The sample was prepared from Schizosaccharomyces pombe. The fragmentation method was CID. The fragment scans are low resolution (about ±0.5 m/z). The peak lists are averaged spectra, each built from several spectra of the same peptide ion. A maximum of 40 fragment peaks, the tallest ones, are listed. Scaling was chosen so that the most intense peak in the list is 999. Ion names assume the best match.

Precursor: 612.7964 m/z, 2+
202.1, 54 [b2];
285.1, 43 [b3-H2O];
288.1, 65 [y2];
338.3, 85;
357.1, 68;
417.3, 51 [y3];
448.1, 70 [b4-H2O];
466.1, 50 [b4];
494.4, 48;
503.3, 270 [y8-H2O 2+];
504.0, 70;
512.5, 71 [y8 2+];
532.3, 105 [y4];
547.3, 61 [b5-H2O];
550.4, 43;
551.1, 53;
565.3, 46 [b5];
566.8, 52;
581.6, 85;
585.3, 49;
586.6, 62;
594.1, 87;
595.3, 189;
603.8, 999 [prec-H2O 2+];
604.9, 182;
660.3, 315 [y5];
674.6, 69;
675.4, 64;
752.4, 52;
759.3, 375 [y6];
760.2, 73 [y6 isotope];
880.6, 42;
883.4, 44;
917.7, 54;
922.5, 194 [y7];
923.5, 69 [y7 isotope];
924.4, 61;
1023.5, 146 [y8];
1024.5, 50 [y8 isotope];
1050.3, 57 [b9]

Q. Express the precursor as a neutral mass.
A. The neutral mass is 1223.578 Da, from (m/z − 1.00728) × 2.

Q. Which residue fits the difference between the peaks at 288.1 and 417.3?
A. The step is 129.2; glutamate (E) has residue mass 129.0 and matches it.

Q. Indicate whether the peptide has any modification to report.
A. No modifications to list.

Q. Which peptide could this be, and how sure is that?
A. SNTYVQDEIR
Probability correct: 0.99
Not ruled out: none close

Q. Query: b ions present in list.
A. b2, b4, b5 and b9.

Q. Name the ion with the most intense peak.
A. The peak at m/z 603.8 is prec-H2O 2+: the whole peptide after loss of water.

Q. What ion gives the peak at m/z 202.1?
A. The peak at m/z 202.1 is b2: the first 2 residues (SN), charge 1+.